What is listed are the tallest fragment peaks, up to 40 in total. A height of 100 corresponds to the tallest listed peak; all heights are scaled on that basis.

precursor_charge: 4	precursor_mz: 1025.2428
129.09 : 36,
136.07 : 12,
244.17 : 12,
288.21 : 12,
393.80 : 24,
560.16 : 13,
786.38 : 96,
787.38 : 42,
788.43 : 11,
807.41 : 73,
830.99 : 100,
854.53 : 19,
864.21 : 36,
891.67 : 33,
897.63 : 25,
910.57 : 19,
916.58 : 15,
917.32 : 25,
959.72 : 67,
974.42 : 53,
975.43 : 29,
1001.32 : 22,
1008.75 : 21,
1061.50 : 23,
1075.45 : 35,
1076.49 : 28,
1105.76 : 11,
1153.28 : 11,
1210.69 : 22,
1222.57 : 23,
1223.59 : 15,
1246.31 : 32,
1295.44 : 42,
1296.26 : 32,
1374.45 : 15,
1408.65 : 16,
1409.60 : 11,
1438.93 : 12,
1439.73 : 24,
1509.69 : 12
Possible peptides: {"KERPEISPPSDFEHTIHVGFDAVTGEFTGMPEQWAR": 0.90}
Modified residues: none; Elemental formula: C183H269N49O57S; Monoisotopic mass: 4096.9378 Da; Precursor mass error: +1.1 ppm; Intensity explained: 75%; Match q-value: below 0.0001
Fragment ions: {"560.16": "y_4", "786.38": "y_6", "393.80": "y_6^2", "917.32": "y_7", "974.42": "y_8", "1075.45": "y_9", "1222.57": "y_10", "1408.65": "y_12", "1509.69": "y_13", "1001.32": "b_17^2", "807.41": "b_21^3", "830.99": "b_22^3", "1295.44": "b_23^2", "864.21": "b_23^3", "897.63": "b_24^3", "1374.45": "b_25^2", "916.58": "b_25^3", "1438.93": "b_26^2", "959.72": "b_26^3", "1008.75": "b_27^3", "1061.50": "b_29^3", "787.38": "y_6 iso1", "975.43": "y_8 iso1", "1076.49": "y_9 iso1", "1223.59": "y_10 iso1", "1409.60": "y_12 iso1"}

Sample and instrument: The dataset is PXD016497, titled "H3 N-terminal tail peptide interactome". The biological source of the sample is Xenopus laevis. Recorded for this sample: material: egg extract; extract: biotinylated H3.3 N-terminal tail peptide pull-down, streptavidin beads. Digestion: trypsin. Mass spectrometer Orbitrap Fusion, fragmentation HCD. MS2 resolution: low (0.5 m/z tolerance).